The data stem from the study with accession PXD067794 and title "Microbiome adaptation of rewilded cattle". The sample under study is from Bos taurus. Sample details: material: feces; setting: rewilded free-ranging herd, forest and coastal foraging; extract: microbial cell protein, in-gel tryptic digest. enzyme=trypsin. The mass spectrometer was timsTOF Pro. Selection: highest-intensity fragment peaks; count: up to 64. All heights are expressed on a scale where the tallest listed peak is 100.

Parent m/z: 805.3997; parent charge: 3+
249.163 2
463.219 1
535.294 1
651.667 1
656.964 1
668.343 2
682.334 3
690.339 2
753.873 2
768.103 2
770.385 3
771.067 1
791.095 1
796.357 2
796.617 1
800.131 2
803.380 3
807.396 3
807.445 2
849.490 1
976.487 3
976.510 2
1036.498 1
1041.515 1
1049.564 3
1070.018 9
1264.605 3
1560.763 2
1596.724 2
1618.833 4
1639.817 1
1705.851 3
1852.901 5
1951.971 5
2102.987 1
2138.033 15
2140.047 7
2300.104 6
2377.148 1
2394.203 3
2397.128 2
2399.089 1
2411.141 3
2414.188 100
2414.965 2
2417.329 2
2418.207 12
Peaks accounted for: y13 (1618.83) | y14 +S (1705.85) | y15 +M[+15.9949] (1852.90) | y16 +V (1951.97) | y16++ (976.49) | y18 +GE (2138.03) | b4 (463.22) | b7 +VM[+15.9949]S (796.36) | precursor (2414.19)
First choice: LYGEVM[+15.9949]SPLFPKPYPNNFER, strong, 90%
Chemical formula: C113H164N26O31S
Calculated monoisotopic mass: 2413.1777 Da
Mass error: -0.2 ppm
Intensity explained: 59%
Cleavages seen: 5 of 19
Measured neutral mass: 2413.177 Da
Residues whose order the peaks leave open: L1-Y2, G3-E4, P8-R20